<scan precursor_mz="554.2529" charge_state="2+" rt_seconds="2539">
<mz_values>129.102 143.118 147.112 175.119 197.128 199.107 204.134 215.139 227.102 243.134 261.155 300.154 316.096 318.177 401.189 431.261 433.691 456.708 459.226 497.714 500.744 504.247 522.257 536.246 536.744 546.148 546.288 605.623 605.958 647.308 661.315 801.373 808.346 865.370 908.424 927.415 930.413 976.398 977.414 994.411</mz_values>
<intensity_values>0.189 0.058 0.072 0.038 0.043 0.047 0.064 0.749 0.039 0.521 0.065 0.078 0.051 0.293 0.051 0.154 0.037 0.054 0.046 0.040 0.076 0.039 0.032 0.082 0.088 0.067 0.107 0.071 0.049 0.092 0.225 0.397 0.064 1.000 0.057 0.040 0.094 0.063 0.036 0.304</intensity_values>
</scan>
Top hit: IEGM[Oxidation]DDIGGGK - 99%
Elemental formula: C44H74N12O19S
Intensity explained: 79%
From protein: Elongation factor G (fusA, C0D873)
Residues: 627-637
Neutral mass: 1106.491 Da
Order taken from the database: none
Labelled peaks:
129.102	y1-18
147.112	y1
204.134	y2
215.139	a2
243.134	b2
261.155	y3
300.154	b3
318.177	y4
431.261	y5
497.714	y10^2
546.288	y6
661.315	y7
801.373	y9-64
808.346	y8
865.370	y9
930.413	y10-64
976.398	y10-18
994.411	y10

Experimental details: Conditions of this sample: material: cell lysate; treatment: vehicle (DMSO); time: 4 h. Protease for the digest: trypsin. The mass spectrometer used for acquisition was Orbitrap Fusion.